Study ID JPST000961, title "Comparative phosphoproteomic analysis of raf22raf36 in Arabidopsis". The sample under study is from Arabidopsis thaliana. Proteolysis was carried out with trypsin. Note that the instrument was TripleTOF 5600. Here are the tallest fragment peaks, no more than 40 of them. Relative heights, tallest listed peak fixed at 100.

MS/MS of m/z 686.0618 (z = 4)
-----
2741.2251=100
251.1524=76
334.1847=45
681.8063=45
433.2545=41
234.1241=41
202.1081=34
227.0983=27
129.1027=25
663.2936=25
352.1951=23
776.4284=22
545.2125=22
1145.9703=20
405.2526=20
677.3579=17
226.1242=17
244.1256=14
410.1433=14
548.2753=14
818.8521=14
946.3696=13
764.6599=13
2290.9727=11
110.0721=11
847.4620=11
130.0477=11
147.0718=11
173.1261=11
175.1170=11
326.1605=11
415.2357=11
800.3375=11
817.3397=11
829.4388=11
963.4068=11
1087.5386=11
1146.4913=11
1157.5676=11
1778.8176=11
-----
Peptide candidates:
#1 LHTVPEVAEEEGDKDEYHDASDKQ: strong
Formula: C115H173N31O47 | Calculated mass: 2740.2100 Da | Precursor mass error: +2.9 ppm | Explained intensity: 62% | Bonds covered: 11 of 23 | Neutral mass: 2740.218 Da
Annotation: 2741.2251: p, 251.1524: b2, 334.1847: b3-H2O, 681.8063: p-NH3(4+), 433.2545: b4-H2O, 663.2936: y6, 352.1951: b3, 776.4284: b7, 1145.9703: y20(2+), 677.3579: b6, 548.2753: y5, 818.8521: y14(2+), 2290.9727: y20, 110.0721: immonium H, 847.4620: b8, 130.0477: y1-NH3, 415.2357: b8-H2O(2+), 800.3375: y7, 963.4068: y8, 1087.5386: b10-H2O, 1778.8176: b16